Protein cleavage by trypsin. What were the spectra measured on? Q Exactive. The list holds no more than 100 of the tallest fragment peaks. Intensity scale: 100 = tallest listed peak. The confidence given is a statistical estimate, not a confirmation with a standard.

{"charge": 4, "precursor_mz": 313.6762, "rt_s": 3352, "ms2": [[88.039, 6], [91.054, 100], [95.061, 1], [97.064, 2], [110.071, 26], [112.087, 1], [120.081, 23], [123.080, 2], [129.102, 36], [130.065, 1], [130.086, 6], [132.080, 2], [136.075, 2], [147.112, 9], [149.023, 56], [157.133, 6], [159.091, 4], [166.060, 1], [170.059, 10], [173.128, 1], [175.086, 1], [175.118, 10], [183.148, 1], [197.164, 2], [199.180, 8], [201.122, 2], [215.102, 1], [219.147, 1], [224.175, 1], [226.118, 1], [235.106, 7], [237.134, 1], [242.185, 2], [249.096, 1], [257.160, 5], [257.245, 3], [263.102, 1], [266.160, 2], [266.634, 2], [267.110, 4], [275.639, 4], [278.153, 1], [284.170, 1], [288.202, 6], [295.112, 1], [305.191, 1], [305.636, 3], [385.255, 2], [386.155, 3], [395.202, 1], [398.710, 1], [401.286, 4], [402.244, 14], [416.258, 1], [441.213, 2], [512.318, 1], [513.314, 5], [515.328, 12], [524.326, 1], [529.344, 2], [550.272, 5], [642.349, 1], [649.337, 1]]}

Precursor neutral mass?
With 1.00728 as the proton mass, (m/z − 1.00728) × 4 = 1250.676 Da.

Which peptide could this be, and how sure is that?
- KLVDFVHEHK	0.99

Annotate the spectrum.
129.102 y1-H2O | 110.071 H immonium | 120.081 F immonium | 147.112 y1 | 130.086 y1-NH3 | 88.039 D immonium | 550.272 y4 | 275.639 y4++ | 242.185 b2 | 266.634 y4-H2O++ | 266.160 y2-H2O | 649.337 y5 | 284.170 y2 | 224.175 b2-H2O | 395.202 y3-H2O | 398.710 y6++

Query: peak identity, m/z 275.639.
m/z 275.639, ion y4++, the last 4 residues (HEHK), charge 2+.

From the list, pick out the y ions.
y1, y2, y4, y5 and y6.